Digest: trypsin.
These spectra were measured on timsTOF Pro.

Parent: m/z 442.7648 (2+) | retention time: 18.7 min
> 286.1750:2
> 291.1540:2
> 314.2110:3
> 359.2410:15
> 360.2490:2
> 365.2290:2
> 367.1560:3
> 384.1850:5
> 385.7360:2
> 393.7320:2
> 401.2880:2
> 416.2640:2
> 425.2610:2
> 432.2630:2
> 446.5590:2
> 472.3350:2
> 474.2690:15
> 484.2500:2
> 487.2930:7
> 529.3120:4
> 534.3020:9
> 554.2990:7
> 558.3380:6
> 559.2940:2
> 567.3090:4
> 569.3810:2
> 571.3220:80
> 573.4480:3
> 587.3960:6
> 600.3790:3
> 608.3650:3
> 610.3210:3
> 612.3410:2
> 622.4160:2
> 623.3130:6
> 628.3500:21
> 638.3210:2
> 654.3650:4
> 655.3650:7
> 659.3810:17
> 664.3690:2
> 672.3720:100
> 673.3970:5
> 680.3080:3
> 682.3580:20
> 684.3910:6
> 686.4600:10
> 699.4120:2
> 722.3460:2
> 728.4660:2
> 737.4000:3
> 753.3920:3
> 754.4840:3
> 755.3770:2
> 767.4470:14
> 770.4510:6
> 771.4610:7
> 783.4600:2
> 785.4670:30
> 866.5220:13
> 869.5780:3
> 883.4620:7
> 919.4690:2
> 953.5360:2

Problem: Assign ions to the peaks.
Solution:
y(3)	359.24
y(4)	474.27
y(5)	571.32
y(6)	672.37
y(7)	785.47
b(3)	314.21
y(5)-NH3	554.30
y(6)-H2O	654.37
y(7)-H2O	767.45

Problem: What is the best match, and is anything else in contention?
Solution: VLTPDALR [0.99]

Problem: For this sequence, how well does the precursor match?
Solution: The calculated value is m/z 442.7636, and the resulting error is +2.6 ppm.

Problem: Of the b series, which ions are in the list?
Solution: b3.

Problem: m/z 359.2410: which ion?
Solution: You are looking at y(3) at m/z 359.2410, which corresponds to the last 3 residues (ALR), charge 1+.

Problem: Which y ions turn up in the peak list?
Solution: y3, y4, y5, y6 and y7.